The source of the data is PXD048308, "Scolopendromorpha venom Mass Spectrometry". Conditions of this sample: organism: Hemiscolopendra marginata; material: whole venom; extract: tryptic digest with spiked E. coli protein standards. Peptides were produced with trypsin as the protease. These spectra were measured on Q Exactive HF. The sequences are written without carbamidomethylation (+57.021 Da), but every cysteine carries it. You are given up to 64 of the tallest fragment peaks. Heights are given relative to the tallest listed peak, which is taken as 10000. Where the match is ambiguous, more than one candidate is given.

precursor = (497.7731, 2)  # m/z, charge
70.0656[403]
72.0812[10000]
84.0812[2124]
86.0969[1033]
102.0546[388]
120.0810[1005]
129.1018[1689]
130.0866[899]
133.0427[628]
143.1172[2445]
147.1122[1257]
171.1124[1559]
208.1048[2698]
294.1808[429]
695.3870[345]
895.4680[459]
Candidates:
- VAEKCIFK (prob. 0.99)
Modifications: only the fixed ones; Formula: C45H75N11O12S; Precursor mass error: -0.1 ppm; Bond coverage: 5 of 7; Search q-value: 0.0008; Observed mass: 993.532 Da; Stretches of unproven order: K4-I6
Fragment matches: 147.11 is y1, 294.18 is y2, 695.39 is y5, 895.47 is y7, 171.11 is b2, 129.10 is y1-H2O, 130.09 is y1-NH3, 143.12 is a2, 72.08 is imm(V), 84.08 is imm(K-NH3), 86.10 is imm(L/I), 102.05 is imm(E), 120.08 is imm(F), 133.04 is imm(C(cam))